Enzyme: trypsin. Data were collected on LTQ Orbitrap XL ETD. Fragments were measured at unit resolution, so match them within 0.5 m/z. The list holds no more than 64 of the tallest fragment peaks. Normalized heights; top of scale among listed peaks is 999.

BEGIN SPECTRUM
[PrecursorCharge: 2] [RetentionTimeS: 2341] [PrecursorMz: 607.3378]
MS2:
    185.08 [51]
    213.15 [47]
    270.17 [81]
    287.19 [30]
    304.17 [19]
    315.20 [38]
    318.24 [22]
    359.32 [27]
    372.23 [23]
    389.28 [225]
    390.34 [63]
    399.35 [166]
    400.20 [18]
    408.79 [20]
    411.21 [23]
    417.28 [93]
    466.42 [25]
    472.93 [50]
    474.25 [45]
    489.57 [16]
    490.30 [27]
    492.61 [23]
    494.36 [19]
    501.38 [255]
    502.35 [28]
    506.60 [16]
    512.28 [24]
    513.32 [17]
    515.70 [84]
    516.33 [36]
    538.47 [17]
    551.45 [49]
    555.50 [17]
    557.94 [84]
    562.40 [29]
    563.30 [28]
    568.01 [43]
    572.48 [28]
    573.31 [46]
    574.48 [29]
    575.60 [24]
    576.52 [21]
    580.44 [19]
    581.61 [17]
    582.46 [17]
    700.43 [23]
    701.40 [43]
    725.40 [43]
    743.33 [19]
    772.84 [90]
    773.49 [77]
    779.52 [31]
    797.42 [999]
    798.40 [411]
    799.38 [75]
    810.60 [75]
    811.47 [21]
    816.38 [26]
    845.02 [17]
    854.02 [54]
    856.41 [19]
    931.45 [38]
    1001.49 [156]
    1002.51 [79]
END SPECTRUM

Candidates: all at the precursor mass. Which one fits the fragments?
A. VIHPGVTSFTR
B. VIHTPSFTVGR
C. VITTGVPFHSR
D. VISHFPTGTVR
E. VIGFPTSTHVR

E, which is VIGFPTSTHVR.

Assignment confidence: 0.99
Marked peaks: a(2) at 185.08; b(2) at 213.15; b(3) at 270.17; a(4) at 389.28; y(7)^2 or b(4)-H2O at 399.35; y(3) at 411.21; b(4) at 417.28; y(9)^2 at 501.38; y(4) at 512.28; y(10)^2 at 557.94; y(6) at 700.43; y(7) at 797.42; y(7)+i at 798.40; y(9) at 1001.49; y(9)+i at 1002.51